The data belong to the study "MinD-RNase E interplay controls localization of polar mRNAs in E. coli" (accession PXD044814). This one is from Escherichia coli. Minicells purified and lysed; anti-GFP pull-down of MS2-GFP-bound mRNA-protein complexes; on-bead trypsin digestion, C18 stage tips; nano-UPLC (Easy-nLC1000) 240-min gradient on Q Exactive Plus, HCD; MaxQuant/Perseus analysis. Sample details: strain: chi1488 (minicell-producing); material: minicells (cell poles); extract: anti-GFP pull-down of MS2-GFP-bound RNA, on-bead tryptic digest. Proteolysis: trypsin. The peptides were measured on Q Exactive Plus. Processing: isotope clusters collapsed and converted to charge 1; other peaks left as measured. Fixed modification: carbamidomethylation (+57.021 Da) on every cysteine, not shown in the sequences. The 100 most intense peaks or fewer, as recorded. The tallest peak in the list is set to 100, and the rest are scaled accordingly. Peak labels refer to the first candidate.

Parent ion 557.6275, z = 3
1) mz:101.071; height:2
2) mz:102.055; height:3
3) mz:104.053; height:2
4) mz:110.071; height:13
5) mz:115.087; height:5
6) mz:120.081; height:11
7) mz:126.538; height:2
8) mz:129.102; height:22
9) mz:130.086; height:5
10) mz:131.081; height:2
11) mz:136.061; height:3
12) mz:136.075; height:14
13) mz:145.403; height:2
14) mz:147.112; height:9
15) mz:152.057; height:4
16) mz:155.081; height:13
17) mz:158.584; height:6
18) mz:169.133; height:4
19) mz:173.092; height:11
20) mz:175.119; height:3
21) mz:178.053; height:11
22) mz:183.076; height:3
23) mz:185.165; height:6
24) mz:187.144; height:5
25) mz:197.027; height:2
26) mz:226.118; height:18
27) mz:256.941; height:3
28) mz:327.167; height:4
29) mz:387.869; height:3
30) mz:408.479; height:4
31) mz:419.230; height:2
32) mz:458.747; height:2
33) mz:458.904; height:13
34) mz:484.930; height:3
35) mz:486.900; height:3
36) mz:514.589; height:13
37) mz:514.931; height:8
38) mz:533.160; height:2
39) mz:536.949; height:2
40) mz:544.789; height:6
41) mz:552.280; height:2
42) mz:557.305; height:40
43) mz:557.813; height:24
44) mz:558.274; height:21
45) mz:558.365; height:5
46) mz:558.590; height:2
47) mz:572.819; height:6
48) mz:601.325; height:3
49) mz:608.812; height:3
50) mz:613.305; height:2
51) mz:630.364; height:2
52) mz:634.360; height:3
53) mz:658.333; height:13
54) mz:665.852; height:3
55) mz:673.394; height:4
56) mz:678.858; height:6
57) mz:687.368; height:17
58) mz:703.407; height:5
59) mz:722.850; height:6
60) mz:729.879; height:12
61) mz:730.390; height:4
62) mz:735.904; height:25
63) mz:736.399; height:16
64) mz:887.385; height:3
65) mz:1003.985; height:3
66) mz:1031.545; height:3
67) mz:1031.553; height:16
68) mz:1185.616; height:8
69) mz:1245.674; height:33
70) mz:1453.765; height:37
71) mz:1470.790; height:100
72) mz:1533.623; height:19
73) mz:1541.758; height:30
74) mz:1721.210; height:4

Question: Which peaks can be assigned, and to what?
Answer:
147.112 → y1 +K
703.407 → y6
1031.545 → y9 +AQE
572.819 → y10++ +L
1245.674 → y11 +T
687.368 → y12++ +Q
1470.790 → y13 +P
735.904 → y13++
129.102 → y1-H2O
130.086 → y1-NH3
678.858 → y12-NH3++
1453.765 → y13-NH3
183.076 → b2-H2O
102.055 → a1
173.092 → a2
226.118 → int. PQ
327.167 → int. PQT
101.071 → immonium Q
736.399 → y13++ M+1

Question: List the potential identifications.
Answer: EAPQTLAQEVDRSVK
Confidence: very strong, 99%

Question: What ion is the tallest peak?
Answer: That's y13 at m/z 1470.790, in other words the last 13 residues (PQTLAQEVDRSVK), charge 1+.

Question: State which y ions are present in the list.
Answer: y1, y6, y9, y10, y11, y12 and y13.

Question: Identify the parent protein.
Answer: Protein YdgA (ydgA, P77804), residues 386 to 400.

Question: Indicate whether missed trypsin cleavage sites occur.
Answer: The peptide has 1, after R12.